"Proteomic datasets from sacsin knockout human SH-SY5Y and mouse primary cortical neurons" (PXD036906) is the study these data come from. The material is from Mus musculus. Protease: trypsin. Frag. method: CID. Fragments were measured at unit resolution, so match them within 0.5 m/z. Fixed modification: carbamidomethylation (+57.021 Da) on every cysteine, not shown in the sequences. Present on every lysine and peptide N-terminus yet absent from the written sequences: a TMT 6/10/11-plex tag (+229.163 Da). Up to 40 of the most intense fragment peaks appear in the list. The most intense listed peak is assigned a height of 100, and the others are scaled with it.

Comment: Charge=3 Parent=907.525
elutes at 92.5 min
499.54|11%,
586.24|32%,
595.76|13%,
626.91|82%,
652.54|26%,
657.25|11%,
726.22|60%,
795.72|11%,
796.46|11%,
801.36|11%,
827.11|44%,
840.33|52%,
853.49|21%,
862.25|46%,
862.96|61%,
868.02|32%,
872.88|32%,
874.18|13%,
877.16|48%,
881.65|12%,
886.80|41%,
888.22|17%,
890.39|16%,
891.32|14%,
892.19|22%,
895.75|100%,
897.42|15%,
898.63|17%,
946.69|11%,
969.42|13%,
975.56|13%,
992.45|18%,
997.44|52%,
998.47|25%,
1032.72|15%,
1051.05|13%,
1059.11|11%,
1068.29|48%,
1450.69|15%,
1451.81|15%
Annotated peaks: {"586.24": "y3", "657.25": "y4", "997.44": "y7", "595.76": "b6^2+", "652.54": "b7^2+", "1450.69": "b8", "726.22": "b8^2+", "827.11": "b9^2+", "862.96": "b10^2+", "975.56": "b12^2+", "1032.72": "b13^2+", "853.49": "b10-H2O^2+", "1059.11": "b14-H2O^2+ or y16-NH3^2+", "1068.29": "b14^2+ or y8", "998.47": "y7 isotope", "1451.81": "b8 isotope"}
ID: KEDLVFIFW[+15.9949]APENAPLK
Match confidence: fairly confident
Modifications: oxidation on W9 | Theoretical neutral mass: 2719.5558 Da | Explained intensity: 41% | Cleavages seen: 8 of 16 | Neutral mass: 2719.553 Da | Stretches of unproven order: K1-F6, P11-E12, P15-K17